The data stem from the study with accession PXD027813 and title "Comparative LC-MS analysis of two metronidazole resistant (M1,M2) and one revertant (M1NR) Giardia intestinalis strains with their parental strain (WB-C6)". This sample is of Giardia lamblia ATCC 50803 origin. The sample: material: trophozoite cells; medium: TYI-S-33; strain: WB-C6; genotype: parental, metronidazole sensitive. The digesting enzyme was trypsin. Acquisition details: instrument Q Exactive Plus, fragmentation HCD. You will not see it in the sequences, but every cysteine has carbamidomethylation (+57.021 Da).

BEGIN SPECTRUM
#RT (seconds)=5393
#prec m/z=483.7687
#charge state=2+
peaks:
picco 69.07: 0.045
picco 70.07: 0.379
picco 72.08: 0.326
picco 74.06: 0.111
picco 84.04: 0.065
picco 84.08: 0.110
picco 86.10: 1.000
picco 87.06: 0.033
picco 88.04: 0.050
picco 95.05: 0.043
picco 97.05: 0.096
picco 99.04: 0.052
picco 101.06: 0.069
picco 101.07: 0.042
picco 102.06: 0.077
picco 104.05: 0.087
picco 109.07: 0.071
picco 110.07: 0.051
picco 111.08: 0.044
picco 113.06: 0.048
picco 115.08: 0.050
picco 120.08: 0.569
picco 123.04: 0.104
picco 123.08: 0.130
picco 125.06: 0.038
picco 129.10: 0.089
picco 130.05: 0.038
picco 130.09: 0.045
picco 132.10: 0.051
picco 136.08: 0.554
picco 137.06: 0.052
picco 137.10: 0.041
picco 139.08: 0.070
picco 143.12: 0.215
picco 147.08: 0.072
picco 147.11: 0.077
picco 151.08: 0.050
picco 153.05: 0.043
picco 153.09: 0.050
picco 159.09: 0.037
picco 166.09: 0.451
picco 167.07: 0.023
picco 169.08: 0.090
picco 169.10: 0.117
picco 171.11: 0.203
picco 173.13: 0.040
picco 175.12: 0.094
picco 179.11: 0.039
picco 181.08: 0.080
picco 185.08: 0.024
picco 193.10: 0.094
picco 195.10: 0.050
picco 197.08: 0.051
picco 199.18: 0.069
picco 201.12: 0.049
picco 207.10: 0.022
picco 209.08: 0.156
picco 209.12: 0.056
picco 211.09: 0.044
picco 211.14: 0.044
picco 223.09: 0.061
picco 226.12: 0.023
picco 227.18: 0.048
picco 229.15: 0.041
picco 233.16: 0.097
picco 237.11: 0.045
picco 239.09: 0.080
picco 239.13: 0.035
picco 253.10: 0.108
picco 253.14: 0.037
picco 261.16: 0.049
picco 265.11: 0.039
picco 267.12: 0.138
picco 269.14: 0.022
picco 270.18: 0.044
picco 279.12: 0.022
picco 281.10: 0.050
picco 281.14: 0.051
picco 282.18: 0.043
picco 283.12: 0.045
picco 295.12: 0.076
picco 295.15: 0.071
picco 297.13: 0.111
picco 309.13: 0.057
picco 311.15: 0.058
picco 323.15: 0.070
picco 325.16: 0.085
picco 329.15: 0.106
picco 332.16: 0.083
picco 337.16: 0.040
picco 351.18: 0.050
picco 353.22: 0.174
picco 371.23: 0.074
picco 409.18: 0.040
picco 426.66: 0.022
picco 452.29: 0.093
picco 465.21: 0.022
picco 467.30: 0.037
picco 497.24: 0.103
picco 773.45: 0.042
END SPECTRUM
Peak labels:
166.09 → y1 +F
329.15 → y2 +Y
497.24 → y4 +PA
171.11 → b2 +AV
270.18 → b3 +V
371.23 → b4 +T
353.22 → b4-H2O
452.29 → b5-H2O
143.12 → a2
332.16 → PAY internal
70.07 → imm P
72.08 → imm V
74.06 → imm T
120.08 → imm F
136.08 → imm Y
Peptide call: AVVTVPAYF - 99%
Formula: C48H71N9O12; Monoisotopic mass: 965.5222 Da; Precursor error: +0.6 ppm; Cleavages seen: 6 of 8; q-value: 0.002; Species: Giardia intestinalis; Stretches of unproven order: A1-V2, P6-A7